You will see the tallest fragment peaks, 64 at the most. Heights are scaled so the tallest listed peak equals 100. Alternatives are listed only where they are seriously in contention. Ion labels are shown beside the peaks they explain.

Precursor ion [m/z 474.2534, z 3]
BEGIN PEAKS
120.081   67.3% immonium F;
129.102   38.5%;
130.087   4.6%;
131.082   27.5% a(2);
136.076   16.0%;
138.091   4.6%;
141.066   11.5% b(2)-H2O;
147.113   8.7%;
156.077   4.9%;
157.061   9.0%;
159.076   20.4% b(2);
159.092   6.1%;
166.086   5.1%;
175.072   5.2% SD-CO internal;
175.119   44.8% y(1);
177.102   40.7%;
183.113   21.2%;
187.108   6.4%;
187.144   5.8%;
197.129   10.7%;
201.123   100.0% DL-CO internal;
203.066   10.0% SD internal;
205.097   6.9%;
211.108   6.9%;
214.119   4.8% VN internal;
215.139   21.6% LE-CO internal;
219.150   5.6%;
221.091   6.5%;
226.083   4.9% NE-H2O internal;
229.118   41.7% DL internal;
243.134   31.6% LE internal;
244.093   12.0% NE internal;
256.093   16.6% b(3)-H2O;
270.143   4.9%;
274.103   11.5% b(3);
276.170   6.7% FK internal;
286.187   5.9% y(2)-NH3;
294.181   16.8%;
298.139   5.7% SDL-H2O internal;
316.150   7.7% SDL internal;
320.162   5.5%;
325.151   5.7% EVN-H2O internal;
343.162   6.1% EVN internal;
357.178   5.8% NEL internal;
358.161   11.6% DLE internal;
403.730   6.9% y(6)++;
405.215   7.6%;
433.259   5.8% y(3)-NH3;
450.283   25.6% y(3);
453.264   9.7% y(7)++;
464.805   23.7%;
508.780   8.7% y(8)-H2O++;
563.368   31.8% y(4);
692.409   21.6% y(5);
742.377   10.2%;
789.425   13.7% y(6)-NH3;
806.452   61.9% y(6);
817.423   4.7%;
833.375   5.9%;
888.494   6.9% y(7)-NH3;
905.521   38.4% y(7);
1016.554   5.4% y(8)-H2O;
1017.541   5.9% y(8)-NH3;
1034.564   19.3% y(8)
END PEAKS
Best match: ASDLEVNELFKR
Est. probability: 99%
Modified residues: none
Chemical formula: C62H101N17O21
Calculated mass: 1419.7358 Da
Precursor error: +1.8 ppm
Backbone bonds with an ion: 9 of 11
Protein match: 26S proteasome regulatory subunit (AA0117_g10575, A0A177D3G1)
Neutral mass: 1419.738 Da

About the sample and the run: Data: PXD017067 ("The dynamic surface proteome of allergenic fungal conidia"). Recorded for this sample: organism: Alternaria alternata; material: resting conidia. Digested with trypsin. Acquisition was done on Q Exactive.